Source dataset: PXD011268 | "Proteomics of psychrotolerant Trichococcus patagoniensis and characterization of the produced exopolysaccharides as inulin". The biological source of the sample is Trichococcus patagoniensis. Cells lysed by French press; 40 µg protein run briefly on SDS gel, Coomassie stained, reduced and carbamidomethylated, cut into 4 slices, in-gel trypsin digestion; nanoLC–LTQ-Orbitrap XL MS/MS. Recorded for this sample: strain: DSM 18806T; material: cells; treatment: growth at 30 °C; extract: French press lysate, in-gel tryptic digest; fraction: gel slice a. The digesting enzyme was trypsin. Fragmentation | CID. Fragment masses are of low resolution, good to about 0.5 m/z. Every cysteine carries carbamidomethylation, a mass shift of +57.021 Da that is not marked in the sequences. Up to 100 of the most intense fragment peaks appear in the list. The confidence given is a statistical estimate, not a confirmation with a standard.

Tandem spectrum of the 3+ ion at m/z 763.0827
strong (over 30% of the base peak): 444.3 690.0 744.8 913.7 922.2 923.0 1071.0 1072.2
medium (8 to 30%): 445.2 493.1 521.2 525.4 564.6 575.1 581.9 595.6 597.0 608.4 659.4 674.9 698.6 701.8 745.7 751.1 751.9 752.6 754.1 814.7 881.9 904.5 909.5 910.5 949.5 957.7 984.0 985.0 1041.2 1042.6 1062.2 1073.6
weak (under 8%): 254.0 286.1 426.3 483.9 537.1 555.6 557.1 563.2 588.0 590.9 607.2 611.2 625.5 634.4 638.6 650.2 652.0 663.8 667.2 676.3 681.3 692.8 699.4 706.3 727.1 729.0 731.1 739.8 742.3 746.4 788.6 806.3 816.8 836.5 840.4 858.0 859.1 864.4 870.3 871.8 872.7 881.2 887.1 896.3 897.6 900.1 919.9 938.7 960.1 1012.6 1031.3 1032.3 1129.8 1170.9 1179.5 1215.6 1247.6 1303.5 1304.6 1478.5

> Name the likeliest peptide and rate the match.
GKIIIGDLVYSSGPNNSQPSIK
Conf.: very high

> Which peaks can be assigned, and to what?
y(4)+ 444.3; y(6)+ 659.4; y(10)++ 521.2; y(12)+ 1215.6; y(12)++ 608.4; y(13)++ 690.0; y(17)++ 881.9; b(5)+ 525.4; b(9)+ 909.5; b(16)++ 814.7; b(18)++ 922.2; b(21)++ 1071.0; y(4)-H2O+ 426.3; y(20)-H2O++ 1042.6; b(18)-H2O++ 913.7; b(21)-H2O++ 1062.2; y(4)+ isotope 445.2; b(9)+ isotope 910.5

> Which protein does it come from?
tRNA uridine 5-carboxymethylaminomethyl modification enzyme MnmG (mnmG, A0A2T5IIG2), residues 163 to 184.

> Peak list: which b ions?
b5, b9, b16, b18 and b21.